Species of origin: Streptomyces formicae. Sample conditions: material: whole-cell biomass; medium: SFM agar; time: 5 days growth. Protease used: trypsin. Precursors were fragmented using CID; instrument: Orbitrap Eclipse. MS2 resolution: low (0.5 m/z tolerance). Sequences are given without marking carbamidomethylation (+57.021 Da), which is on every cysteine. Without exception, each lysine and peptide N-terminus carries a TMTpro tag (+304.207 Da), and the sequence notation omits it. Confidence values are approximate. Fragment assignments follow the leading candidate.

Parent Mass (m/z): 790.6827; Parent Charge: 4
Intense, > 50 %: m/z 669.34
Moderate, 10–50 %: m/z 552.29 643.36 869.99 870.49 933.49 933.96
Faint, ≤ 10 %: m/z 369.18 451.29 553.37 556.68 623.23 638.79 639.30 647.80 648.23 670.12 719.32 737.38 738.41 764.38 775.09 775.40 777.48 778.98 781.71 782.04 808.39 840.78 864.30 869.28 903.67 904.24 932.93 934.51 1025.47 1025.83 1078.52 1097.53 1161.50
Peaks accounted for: 451.29 y1 +K; 552.29 y2 +T; 623.23 y3 +A; 737.38 y4 +N; 369.18 y4^2+; 647.80 y10^2+; 869.99 b10^2+; 933.49 b11^2+ +Q; 1025.47 b13^2+ +PS; 1097.53 b15^2+ +SG; 1161.50 b16^2+ +Q; 553.37 y2 M+1
Possible peptides:
1. FKVEPLDDQGQPSSGQTNATK	0.99
Modified residues: only the fixed ones | Calculated mass: 3158.7029 Da | Error: -0.4 ppm | Matched intensity: 27% | Bonds covered: 9 of 20 | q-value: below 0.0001 | Protein: Branched-chain amino acid ABC transporter, amino acid-binding protein (KY5_1964, A0A291Q5U5) | Location: 82-102 | Observed mass: 3158.702 Da | Residues whose order the peaks leave open: F1-G10, P12-S13, S14-G15